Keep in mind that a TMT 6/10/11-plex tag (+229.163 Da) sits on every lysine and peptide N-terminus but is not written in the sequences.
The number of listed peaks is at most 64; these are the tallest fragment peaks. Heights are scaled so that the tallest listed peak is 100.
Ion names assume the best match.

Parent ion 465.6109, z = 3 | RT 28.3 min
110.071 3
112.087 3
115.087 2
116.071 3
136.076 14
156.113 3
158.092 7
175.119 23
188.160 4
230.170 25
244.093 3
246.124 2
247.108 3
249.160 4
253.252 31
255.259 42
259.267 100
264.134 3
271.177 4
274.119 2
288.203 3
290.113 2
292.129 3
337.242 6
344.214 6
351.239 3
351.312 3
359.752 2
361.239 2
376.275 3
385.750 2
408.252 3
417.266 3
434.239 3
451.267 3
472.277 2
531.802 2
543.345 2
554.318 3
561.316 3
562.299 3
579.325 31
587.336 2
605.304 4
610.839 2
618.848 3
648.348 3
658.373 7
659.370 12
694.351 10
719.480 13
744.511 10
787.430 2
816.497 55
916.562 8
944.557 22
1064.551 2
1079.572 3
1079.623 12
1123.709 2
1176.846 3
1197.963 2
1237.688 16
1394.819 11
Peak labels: 175.119 (y1), 288.203 (y2), 451.267 (y3), 579.325 (y4), 694.351 (y5), 344.214 (b1), 351.239 (b2^2), 816.497 (b3), 944.557 (b4), 554.318 (b5^2), 158.092 (y1-NH3), 271.177 (y2-NH3), 434.239 (y3-NH3), 561.316 (y4-H2O), 562.299 (y4-NH3), 916.562 (a4), 1394.819 (precursor), 112.087 (imm(R-NH3)), 136.076 (imm(Y)), 230.170 (whole tag)
Candidate sequences: {"NKN[Deamidated]QYLR": 0.99}
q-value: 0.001; Precursor neutral mass: 1393.811 Da

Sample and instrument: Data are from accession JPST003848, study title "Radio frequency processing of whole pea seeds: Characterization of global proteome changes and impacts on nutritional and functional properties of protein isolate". The origin of the sample is Lathyrus oleraceus subsp. oleraceus. The sample: material: seed protein isolate. The digesting enzyme was trypsin. The mass spectrometer was Q Exactive.